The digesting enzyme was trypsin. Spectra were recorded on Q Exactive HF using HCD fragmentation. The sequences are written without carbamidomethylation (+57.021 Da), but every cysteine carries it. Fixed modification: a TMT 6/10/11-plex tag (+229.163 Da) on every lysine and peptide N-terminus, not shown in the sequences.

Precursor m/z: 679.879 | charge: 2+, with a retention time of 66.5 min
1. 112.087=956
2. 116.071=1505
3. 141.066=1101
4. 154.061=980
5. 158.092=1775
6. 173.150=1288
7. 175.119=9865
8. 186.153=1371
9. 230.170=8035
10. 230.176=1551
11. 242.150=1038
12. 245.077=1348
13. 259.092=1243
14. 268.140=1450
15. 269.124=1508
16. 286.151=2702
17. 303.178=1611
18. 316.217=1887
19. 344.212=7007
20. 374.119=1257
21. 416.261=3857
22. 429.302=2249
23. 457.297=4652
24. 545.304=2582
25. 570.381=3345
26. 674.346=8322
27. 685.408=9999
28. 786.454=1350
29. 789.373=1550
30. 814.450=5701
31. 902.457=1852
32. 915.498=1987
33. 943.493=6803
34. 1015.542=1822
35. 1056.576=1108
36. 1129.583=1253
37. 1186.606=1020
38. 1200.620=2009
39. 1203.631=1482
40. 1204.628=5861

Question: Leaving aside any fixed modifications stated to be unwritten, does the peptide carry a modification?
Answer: No, none.

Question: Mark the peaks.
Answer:
- y1 +R, 175.119
- y2 +Q, 303.178
- y3 +L, 416.261
- y4 +E, 545.304
- y5 +E, 674.346
- y6 +D, 789.373
- y7 +L, 902.457
- y8 +L, 1015.542
- b1 +N, 344.212
- b2 +L, 457.297
- b3 +L, 570.381
- b4 +D, 685.408
- b5 +E, 814.450
- b6 +E, 943.493
- b7 +L, 1056.576
- y1-NH3, 158.092
- y2-NH3, 286.151
- a1, 316.217
- a2, 429.302
- a5, 786.454
- a6, 915.498
- internal LQ, 242.150
- internal DE, 245.077
- internal EE, 259.092
- internal DEE, 374.119
- R-NH3 immonium, 112.087
- cleaved tag, 230.170

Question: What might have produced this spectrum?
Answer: NLLDEELQR [99%]

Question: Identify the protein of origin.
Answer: Plectin (PLEC, Q15149), residues 2340 to 2348.

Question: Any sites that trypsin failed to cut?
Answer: Zero missed sites.

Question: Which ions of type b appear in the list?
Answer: b1, b2, b3, b4, b5, b6 and b7.